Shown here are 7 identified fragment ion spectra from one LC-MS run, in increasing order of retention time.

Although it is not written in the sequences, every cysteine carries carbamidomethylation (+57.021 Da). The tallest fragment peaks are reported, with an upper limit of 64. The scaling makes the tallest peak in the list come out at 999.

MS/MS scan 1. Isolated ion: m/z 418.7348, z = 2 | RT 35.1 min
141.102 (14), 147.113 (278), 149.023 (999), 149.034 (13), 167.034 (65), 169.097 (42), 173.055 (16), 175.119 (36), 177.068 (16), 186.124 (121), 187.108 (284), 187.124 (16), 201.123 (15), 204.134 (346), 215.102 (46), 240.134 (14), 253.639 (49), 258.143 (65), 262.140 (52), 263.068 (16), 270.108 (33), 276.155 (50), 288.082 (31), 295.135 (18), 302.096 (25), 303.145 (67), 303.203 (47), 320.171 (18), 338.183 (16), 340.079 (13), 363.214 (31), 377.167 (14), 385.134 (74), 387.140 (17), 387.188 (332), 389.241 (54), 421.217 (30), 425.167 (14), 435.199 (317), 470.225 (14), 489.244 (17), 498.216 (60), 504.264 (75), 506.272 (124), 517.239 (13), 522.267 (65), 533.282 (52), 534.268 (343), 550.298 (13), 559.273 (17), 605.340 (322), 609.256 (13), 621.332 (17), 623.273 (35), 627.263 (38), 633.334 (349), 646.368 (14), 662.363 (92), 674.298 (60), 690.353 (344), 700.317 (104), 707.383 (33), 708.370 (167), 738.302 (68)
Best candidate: YRDVVGK
Assignment confidence: near certain
Calculated monoisotopic mass: 835.4552 Da | Backbone bonds with an ion: 5 of 6 | Measured neutral mass: 835.455 Da
Assigned peaks:
mz,ion
147.11,y1
204.13,y2
303.20,y3
320.17,b2
435.20,b3
534.27,b4
633.33,b5
690.35,b6
186.12,y2-H2O
187.11,y2-NH3
303.15,b2-NH3
517.24,b4-NH3
506.27,a4
605.34,a5
662.36,a6

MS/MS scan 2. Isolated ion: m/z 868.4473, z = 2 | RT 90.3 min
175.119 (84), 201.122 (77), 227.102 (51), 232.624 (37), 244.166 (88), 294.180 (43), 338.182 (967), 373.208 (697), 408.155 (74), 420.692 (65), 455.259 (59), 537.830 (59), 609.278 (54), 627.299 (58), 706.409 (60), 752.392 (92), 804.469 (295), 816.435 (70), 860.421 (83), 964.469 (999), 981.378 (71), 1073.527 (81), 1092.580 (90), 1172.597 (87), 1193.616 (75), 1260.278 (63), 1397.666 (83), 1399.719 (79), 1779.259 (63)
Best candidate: LSLDNTKPDSIVDYR
Assignment confidence: near certain
Calculated monoisotopic mass: 1734.8788 Da | Backbone bonds with an ion: 7 of 14 | Protein: TIGR03545 family protein (B9G79_04545, A0A1Z3N5Z5) | Location: 435-449 | Measured neutral mass: 1734.880 Da
Assigned peaks:
mz,ion
175.12,y1
338.18,y2
752.39,y6
964.47,y8
1092.58,y9
1193.62,y10
201.12,b2
627.30,b6-NH3

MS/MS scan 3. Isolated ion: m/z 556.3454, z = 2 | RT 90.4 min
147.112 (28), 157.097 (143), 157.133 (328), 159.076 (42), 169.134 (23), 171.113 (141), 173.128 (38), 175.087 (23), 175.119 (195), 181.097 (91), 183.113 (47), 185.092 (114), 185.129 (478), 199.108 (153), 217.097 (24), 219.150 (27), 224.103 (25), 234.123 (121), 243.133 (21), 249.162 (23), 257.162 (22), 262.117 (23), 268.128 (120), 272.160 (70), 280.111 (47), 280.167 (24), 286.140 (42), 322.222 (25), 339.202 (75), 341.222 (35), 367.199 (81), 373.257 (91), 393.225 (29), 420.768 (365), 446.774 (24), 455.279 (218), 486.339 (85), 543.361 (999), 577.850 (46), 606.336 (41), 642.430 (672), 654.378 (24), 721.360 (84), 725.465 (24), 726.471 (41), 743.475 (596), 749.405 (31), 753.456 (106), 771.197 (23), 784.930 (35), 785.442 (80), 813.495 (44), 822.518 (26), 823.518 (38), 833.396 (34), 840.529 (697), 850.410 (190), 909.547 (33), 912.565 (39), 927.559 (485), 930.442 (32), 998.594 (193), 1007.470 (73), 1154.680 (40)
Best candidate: LASPTVGLVVR
Assignment confidence: near certain
Calculated monoisotopic mass: 1110.6761 Da | Backbone bonds with an ion: 9 of 10 | Protein: PorV/PorQ family protein (B9G79_03655, A0A1Z3N5H4) | Location: 257-267 | Measured neutral mass: 1110.676 Da
Assigned peaks:
mz,ion
175.12,y1
373.26,y3
486.34,y4
543.36,y5
642.43,y6
743.48,y7
840.53,y8
420.77,y8^2+
927.56,y9
998.59,y10
185.13,b2
272.16,b3
257.16,y2-NH3
725.47,y7-H2O
822.52,y8-H2O
909.55,y9-H2O
455.28,y9-H2O^2+
157.13,a2
157.10,internal-VG
159.08,internal-AS
171.11,internal-GL
181.10,internal-PT-H2O
185.09,internal-SP
199.11,internal-PT
268.13,internal-SPT-H2O
286.14,internal-SPT
Likely also present: NFEDNVFAR, 2+, precursor 556.26. Ions: b2 262.12, y3 393.23, y5 606.34, y6 721.36, y7 850.41

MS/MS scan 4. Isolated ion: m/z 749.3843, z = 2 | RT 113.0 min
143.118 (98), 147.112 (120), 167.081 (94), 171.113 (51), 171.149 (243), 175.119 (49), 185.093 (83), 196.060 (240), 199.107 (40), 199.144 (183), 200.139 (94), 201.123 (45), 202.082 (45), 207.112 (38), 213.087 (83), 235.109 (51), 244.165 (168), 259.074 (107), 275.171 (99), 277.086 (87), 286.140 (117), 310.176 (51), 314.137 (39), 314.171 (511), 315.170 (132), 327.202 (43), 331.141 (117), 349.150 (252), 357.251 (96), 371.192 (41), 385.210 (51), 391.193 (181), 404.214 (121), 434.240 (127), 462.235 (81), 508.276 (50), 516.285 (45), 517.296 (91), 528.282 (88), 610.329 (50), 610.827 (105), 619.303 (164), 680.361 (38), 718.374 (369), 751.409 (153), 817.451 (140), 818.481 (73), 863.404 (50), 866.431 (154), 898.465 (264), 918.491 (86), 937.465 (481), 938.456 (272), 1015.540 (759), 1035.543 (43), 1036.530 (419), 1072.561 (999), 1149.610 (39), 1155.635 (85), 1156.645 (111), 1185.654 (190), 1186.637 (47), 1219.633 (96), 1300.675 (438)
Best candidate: AVDSNIGAEIAFYK
Assignment confidence: very likely
Calculated monoisotopic mass: 1496.7511 Da | Backbone bonds with an ion: 6 of 13 | Protein: Cell wall surface anchor family protein (Bd0884, Q6MPH0) | Location: 693-706 | Measured neutral mass: 1496.754 Da
Assigned peaks:
mz,ion
147.11,y1
310.18,y2
528.28,y4
898.47,y8
171.11,b2
286.14,b3
143.12,a2
Likely also present: VVDLGPTVVLDSER, 2+, precursor 749.91. Ions: y1 175.12, b2 199.14, b3 314.17, y3 391.19, y5 619.30, y6 718.37, y8 918.49, y9 1015.54, y10 1072.56, y12 1300.68

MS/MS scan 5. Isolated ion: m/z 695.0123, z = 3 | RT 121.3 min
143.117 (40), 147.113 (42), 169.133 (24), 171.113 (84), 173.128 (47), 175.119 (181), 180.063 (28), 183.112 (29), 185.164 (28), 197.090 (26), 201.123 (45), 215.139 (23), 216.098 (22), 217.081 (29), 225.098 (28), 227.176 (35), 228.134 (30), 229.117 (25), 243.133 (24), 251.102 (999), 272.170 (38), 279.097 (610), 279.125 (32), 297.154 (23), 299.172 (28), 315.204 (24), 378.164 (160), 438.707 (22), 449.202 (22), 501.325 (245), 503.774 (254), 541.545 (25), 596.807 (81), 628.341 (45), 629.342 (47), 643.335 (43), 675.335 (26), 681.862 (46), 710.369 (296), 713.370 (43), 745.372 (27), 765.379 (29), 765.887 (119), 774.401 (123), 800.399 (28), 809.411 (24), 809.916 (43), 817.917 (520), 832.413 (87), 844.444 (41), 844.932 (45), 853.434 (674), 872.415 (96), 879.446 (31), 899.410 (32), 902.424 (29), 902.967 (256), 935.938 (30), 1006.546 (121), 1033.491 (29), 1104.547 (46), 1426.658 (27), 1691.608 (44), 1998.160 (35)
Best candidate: DYVASQGGLADYINDIGRR
Assignment confidence: near certain
Calculated monoisotopic mass: 2082.0130 Da | Backbone bonds with an ion: 10 of 18 | Protein: Methyl-accepting chemotaxis protein (trg, Q6MJZ4) | Location: 56-74 | Measured neutral mass: 2082.015 Da
Assigned peaks:
mz,ion
175.12,y1
501.33,y4
1006.55,y8
503.77,y8^2+
596.81,y10^2+
681.86,y12^2+
710.37,y13^2+
774.40,y14^2+
817.92,y15^2+
853.43,y16^2+
902.97,y17^2+
279.10,b2
378.16,b3
449.20,b4
713.37,y6-NH3
1104.55,y9-NH3
765.89,y14-NH3^2+
251.10,a2
143.12,internal-VA-CO
171.11,internal-VA
201.12,internal-DI-CO
216.10,internal-SQ
228.13,internal-IN
229.12,internal-DI
299.17,internal-GGLA

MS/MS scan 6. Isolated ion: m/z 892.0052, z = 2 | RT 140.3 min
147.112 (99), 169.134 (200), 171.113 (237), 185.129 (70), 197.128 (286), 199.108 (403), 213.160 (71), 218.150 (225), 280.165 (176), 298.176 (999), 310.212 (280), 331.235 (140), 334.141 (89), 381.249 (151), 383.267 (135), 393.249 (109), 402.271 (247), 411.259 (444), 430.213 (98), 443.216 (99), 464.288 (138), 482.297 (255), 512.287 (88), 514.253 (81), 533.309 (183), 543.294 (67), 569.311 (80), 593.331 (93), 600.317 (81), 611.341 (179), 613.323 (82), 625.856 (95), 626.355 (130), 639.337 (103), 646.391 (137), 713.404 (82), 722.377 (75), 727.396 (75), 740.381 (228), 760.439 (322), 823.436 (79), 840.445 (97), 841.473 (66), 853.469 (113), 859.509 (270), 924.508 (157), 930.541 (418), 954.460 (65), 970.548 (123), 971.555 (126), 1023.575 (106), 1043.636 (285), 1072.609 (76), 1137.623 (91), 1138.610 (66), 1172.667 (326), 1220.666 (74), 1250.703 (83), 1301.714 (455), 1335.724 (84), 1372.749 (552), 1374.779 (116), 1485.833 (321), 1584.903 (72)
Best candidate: TPVLAEELAVNLMAIAK
Assignment confidence: near certain
Calculated monoisotopic mass: 1781.9961 Da | Backbone bonds with an ion: 16 of 16 | Protein: thymidine phosphorylase (B9G79_00445, A0A1Z3N3V4) | Location: 212-228 | Measured neutral mass: 1781.996 Da
Assigned peaks:
mz,ion
147.11,y1
218.15,y2
331.24,y3
402.27,y4
533.31,y5
646.39,y6
760.44,y7
859.51,y8
930.54,y9
1043.64,y10
1172.67,y11
1301.71,y12
1372.75,y13
1485.83,y14
1584.90,y15
841.47,y16^2+
199.11,b2
298.18,b3
411.26,b4
482.30,b5
611.34,b6
740.38,b7
853.47,b8
924.51,b9
1023.58,b10
1137.62,b11
1250.70,b12
280.17,b3-H2O
393.25,b4-H2O
464.29,b5-H2O
593.33,b6-H2O
722.38,b7-H2O
171.11,a2
383.27,a4
169.13,internal-PV-CO
185.13,internal-LA
197.13,internal-PV
213.16,internal-VL
310.21,internal-PVL
381.25,internal-PVLA
430.21,internal-NLMA
443.22,internal-LAEE
639.34,internal-PVLAEE

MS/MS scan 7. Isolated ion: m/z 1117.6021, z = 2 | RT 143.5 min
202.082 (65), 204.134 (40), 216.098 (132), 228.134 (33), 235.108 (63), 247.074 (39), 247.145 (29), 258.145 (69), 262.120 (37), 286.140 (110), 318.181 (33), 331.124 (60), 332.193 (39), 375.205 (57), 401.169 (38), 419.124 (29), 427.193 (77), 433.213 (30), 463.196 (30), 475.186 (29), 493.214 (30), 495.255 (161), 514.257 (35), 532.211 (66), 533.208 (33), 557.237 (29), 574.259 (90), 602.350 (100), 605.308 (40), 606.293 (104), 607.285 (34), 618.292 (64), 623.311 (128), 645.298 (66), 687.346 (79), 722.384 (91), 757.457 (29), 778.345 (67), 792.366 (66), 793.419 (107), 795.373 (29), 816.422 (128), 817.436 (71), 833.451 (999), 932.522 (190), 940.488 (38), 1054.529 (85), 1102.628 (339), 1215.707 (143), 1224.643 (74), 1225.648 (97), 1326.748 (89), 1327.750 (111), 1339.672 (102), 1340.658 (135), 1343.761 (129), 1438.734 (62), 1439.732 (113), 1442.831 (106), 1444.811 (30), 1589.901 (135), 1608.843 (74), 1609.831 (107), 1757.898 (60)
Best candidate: MDLDGIFVQIGLVPNSQFLK
Assignment confidence: near certain
Calculated monoisotopic mass: 2233.1817 Da | Backbone bonds with an ion: 10 of 19 | Protein: Alkyl hydroperoxide reductase subunit F (B9G79_06680, A0A1Z3N739) | Location: 442-461 | Measured neutral mass: 2233.190 Da
Assigned peaks:
mz,ion
833.45,y7
932.52,y8
1102.63,y10
1215.71,y11
1343.76,y12
1442.83,y13
1589.90,y14
247.07,b2
475.19,b4
532.21,b5
645.30,b6
792.37,b7
816.42,y7-NH3
1326.75,y12-NH3
202.08,internal-NS
228.13,internal-VQ
247.15,internal-FV
286.14,internal-LDG
318.18,internal-GIF
375.21,internal-FVQ
401.17,internal-DLDG
427.19,internal-PNSQ
574.26,internal-PNSQF
687.35,internal-PNSQFL
1327.75,y12-NH3 isotope
Likely also present: NTDFFGLVDGLNFAVQYQGK, 2+, precursor 1117.05. Ions: y2 204.13, b2 216.10, b3 331.12, y3 332.19, y4 495.26, y5 623.31, y6 722.38, y7 793.42, y8 940.49, y9 1054.53, y11 1224.64, y12 1339.67, y13 1438.73, y15 1608.84

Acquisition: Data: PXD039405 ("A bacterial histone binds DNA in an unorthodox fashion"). The sample: organism: Bdellovibrio bacteriovorus; material: cells; extract: whole cell extract; method: Q Exactive, HCD, 120 min gradient. The enzyme used for digestion was trypsin. For these spectra the fragmentation method was HCD.